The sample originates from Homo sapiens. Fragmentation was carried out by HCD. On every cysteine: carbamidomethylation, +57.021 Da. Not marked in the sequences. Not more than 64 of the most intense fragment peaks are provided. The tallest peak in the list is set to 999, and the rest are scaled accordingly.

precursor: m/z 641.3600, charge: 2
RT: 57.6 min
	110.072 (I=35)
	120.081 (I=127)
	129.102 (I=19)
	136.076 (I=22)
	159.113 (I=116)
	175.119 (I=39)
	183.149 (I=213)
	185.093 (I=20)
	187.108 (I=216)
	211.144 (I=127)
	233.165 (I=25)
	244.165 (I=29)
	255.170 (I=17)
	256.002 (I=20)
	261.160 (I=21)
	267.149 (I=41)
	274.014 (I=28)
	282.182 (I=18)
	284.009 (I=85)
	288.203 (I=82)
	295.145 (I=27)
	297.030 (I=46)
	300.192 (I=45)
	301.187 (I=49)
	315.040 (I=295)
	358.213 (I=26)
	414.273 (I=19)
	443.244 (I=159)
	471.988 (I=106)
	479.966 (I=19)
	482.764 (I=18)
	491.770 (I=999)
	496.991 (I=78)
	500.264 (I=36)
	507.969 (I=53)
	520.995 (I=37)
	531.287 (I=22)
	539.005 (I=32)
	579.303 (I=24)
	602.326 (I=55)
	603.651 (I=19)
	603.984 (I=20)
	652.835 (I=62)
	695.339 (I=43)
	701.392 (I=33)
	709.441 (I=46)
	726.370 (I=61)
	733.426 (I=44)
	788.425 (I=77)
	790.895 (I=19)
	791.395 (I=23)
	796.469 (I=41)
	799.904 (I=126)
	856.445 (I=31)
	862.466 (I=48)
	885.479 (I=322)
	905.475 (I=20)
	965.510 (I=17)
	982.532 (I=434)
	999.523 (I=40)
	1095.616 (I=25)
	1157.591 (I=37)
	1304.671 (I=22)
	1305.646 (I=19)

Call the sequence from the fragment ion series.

The precursor at m/z 641.3600 with charge 2+ has a neutral mass of 1280.705 Da.

y series | from C-terminus | start H2O + H+ (19.018):
y1 175.119: +156.101 = R
y2 288.203: +113.084 = L/I
y4 531.287: +243.084 = a gap, perhaps D + Q, or E + N, or G + W
y5 602.326: +71.039 = A
y6 701.392: +99.066 = V
y7 788.425: +87.033 = S
y8 885.479: +97.054 = P
y9 982.532: +97.053 = P
y10 1095.616: +113.084 = L/I
From: last y ion; to: whole peptide (MH+); difference: 186.10 = a gap, perhaps W, or S + V

b series, read from the N-terminus, starting from a proton (1.007):
b2 187.108: +186.101 = a gap, perhaps S + V
b3 300.192: +113.084 = L/I

Sequence with mass gaps: [186.101]LPPSVA[243.084]LR. L stands for leucine or isoleucine, which have the same mass.

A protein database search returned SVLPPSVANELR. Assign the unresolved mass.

186.101 = SV (calculated 186.100)
243.084 = NE (calculated 243.086)
Its calculated mass is 1280.709 Da, and the precursor gives 1280.705.

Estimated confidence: confident
Marked peaks: 159.11 is a2, 175.12 is y1, 183.15 is internal-LP-CO, 185.09 is internal-PS, 187.11 is b2, 211.14 is internal-LP, 282.18 is b3-H2O, 288.20 is y2, 300.19 is b3, 443.24 is y8++, 482.76 is y9-H2O++, 491.77 is y9++, 531.29 is y4, 602.33 is y5, 701.39 is y6, 733.43 is b8-H2O, 788.43 is y7, 885.48 is y8, 965.51 is y9-NH3, 982.53 is y9, 1095.62 is y10